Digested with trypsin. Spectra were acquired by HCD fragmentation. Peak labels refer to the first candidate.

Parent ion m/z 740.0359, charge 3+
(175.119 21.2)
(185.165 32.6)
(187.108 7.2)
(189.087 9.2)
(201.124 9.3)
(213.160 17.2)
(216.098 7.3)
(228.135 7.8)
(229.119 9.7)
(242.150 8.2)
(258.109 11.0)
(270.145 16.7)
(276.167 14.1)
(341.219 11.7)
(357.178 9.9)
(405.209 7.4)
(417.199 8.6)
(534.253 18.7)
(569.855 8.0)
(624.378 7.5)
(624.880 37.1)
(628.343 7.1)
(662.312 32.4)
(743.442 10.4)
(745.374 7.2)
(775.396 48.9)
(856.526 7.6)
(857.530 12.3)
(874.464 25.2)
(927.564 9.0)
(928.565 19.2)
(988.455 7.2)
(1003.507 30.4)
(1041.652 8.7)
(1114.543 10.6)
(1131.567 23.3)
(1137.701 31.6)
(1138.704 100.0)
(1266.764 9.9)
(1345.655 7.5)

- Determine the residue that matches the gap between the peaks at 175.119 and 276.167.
  The observed gap, 101.048, agrees with the residue mass of threonine (T), 101.048.

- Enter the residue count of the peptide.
  19 residues long.

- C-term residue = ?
  R, arginine.

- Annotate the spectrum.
  y1 = 175.119 | VL-CO internal = 185.165 | b2 = 189.087 | TV internal = 201.124 | VL internal = 213.160 | SQ internal = 216.098 | VQ internal = 228.135 | VE internal = 229.119 | QL internal = 242.150 | QE internal = 258.109 | b3-H2O = 270.145 | y2 = 276.167 | VLQ internal = 341.219 | LQD internal = 357.178 | y3 = 405.209 | b4 = 417.199 | y4 = 534.253 | y5 = 662.312 | b7 = 745.374 | y6 = 775.396 | y7 = 874.464 | b9 = 988.455 | y8 = 1003.507 | y9-NH3 = 1114.543 | y9 = 1131.567 | y11 = 1345.655

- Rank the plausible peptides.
  STVESQLQDVQEVLQEETR (firm, 99%)

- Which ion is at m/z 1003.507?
  m/z 1003.507 corresponds to y8, i.e. the last 8 residues (EVLQEETR), charge 1+.

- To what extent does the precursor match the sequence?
  By calculation the m/z is 740.0326, which means an error of +4.4 ppm.

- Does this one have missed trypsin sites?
  None were missed.